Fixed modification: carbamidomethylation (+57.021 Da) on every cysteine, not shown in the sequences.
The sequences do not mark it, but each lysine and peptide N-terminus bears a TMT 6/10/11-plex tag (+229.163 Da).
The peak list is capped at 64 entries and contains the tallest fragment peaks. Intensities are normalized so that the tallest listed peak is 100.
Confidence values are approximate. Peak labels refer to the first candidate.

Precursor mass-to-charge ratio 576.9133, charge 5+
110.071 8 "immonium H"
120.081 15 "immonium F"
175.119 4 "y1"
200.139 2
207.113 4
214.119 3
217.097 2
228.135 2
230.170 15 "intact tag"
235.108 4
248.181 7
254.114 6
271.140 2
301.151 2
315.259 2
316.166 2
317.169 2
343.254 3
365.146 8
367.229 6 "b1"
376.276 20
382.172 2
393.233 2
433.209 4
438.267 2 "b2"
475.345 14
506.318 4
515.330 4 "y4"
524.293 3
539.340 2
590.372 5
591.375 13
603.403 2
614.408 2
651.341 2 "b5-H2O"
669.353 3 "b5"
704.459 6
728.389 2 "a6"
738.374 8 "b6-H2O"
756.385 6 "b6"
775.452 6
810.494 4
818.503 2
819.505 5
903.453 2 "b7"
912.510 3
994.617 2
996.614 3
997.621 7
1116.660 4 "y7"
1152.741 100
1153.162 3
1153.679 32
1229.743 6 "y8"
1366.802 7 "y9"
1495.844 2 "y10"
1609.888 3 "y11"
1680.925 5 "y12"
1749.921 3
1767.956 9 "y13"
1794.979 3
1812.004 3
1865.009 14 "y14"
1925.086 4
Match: HASSGSFLPSANEHLKEDLNLR
ID confidence: high, 99%
Other possibilities: none
Modified residues: only the fixed ones
Elemental formula: C120[13C]8H204N34[15N]2O39
Intensity explained: 29%
Protein match: Glutaredoxin-3 (GLRX3, O76003)
Protein's organism: Homo sapiens
Stretches of unproven order: S3-G5, K16-D18, L19-L21

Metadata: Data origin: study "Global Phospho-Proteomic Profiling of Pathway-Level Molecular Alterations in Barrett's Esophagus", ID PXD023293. Sample: Homo sapiens. The sample: material: esophageal biopsy; multiplexed: Barrett's esophagus, paired adjacent normal and non-Barrett's control biopsies. The protein sample was treated with trypsin for digestion. Acquisition was done on Q Exactive HF-X. Note that fragments of known charge are reported as if singly charged.